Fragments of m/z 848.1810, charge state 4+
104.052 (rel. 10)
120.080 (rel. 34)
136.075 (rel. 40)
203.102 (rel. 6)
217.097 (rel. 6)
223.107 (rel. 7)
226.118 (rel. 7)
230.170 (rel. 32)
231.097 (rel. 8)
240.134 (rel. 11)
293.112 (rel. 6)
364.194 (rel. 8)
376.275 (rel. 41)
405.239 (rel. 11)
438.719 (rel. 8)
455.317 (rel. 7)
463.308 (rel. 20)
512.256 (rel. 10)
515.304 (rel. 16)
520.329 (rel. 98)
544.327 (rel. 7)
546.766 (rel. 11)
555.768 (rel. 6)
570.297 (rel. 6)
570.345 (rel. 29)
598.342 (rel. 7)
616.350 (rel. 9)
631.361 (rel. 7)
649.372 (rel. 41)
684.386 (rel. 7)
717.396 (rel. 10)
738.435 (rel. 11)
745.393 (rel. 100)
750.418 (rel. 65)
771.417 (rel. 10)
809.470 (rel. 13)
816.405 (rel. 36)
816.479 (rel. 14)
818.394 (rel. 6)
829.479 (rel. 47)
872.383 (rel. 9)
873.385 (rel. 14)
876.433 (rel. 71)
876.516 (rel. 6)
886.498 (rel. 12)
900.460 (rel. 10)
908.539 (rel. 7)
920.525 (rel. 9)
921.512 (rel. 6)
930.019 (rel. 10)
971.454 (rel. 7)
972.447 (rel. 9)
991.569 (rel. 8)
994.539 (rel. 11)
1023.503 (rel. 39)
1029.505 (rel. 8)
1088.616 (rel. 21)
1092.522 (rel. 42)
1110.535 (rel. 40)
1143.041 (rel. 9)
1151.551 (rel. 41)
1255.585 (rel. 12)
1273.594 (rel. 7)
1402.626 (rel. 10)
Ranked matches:
* [TMT6plex]-GEVTEMFSYEESNPK[TMT6plex]DPAAVTEGSK[TMT6plex] - 0.99
Modifications: a TMT 6/10/11-plex tag on the N-terminus, a TMT 6/10/11-plex tag on K15 and a TMT 6/10/11-plex tag on K25; Formula: C139[13C]12H236N31[15N]3O51S; Matched intensity: 81%; Bond coverage: 19 of 24; Protein: Histocompatibility minor 13 (HM13, A0ABI8AL70); Organism: Felis catus; Observed mass: 3388.695 Da; Order not shown by the fragments: G1-V3, P14-D16, A19-V20
Peaks accounted for:
m/z 104.052: immonium M
m/z 120.080: immonium F
m/z 136.075: immonium Y
m/z 203.102: int. TE-CO
m/z 230.170: cleaved tag
m/z 231.097: int. TE
m/z 240.134: int. PAA
m/z 293.112: int. YE
m/z 376.275: y1
m/z 455.317: int. PK[TMT6plex]
m/z 463.308: y2
m/z 515.304: b3
m/z 520.329: y3
m/z 570.345: int. PK[TMT6plex]D
m/z 598.342: b4-H2O
m/z 616.350: b4
m/z 631.361: y4-H2O
m/z 649.372: y4
m/z 684.386: int. NPK[TMT6plex]D
m/z 717.396: a5
m/z 738.435: int. PK[TMT6plex]DPA
m/z 745.393: b5
m/z 750.418: y5
m/z 809.470: int. PK[TMT6plex]DPAA
m/z 829.479: y12 2+
m/z 876.433: b6
m/z 886.498: y13 2+
m/z 920.525: y7
m/z 921.512: y14-NH3 2+
m/z 930.019: y14 2+
m/z 991.569: y8
m/z 994.539: y15 2+
m/z 1023.503: b7
m/z 1088.616: y9
m/z 1092.522: b8-H2O
m/z 1110.535: b8
m/z 1143.041: b16-NH3 2+
m/z 1151.551: b16 2+
m/z 1255.585: b9-H2O
m/z 1273.594: b9

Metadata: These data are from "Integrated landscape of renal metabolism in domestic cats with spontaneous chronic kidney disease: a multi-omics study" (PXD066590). The specimen is from Felis catus. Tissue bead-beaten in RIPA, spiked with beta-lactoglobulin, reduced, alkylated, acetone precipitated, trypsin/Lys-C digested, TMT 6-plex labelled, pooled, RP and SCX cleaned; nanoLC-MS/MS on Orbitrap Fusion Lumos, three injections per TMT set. Sample details: material: kidney cortex. Protease: trypsin. Acquisition instrument: Orbitrap Fusion Lumos.